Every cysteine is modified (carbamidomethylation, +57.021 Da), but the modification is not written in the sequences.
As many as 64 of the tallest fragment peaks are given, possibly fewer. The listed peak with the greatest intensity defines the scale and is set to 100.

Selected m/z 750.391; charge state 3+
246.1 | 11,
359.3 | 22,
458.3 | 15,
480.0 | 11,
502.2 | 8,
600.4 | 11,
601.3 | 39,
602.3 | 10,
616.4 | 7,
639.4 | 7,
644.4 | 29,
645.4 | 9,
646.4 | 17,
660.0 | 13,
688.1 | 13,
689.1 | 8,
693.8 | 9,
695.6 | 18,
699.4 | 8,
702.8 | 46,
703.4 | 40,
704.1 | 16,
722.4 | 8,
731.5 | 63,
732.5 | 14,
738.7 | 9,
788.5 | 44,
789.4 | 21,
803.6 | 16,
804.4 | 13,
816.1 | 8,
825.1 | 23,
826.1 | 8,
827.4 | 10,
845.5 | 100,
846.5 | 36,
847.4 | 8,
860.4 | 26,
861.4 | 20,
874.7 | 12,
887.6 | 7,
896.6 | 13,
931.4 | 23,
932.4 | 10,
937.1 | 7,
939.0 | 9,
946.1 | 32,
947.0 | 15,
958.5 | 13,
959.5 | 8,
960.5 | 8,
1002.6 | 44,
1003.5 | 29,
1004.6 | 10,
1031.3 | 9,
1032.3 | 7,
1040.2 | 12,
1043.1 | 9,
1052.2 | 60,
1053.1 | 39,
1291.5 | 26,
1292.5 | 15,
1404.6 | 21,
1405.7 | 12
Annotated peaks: y2 at 246.1, y3 at 359.3, y4 at 458.3, y6 at 644.4, y7 at 731.5, y8 at 788.5, y9 at 845.5, y10 at 958.5, y10++ at 480.0, y12++ at 616.4, y13++ at 660.0, y14++ at 695.6, y17++ at 825.1, y18++ at 874.7, y19++ at 939.0, y21++ at 1040.2, b5 at 502.2, b6 at 601.3, b9 at 860.4, b10 at 931.4, b13 at 1291.5, b13++ at 646.4, b14 at 1404.6, b14++ at 702.8, b17++ at 803.6, b19++ at 896.6, b20++ at 946.1, b21++ at 1002.6, b22++ at 1052.2, y9-H2O at 827.4, y17-H2O++ at 816.1, y21-H2O++ at 1031.3, b14-H2O++ at 693.8, b19-H2O++ at 887.6, b20-H2O++ at 937.1, b22-H2O++ at 1043.1, b6 13C at 602.3, y6 13C at 645.4, y7 13C at 732.5, y9 13C at 846.5, b10 13C at 932.4, y10 13C at 959.5, b13 13C at 1292.5, b14 13C at 1405.7
Match: GIAMEVSTAASCLIGGSN[Deamidated]AVIVK (95%)
Mods: deamidation on N18; Cleavages seen: 16 of 22; Protein: Acetyl-CoA decarbonylase/synthase complex subunit delta (acsD, A0AAC9QTQ6); Residues: 272-294; Observed mass: 2248.151 Da

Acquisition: Sample source (organism): Eubacterium limosum. Recorded for this sample: strain: ATCC 8486; genome: CP019962.1; material: cells; treatment: gamma-butyrobetaine as growth substrate; dose: 50 mM; medium: defined anaerobic low salt medium. Protease: trypsin. Run on Orbitrap Fusion. Fragment m/z values are accurate only to about 0.5.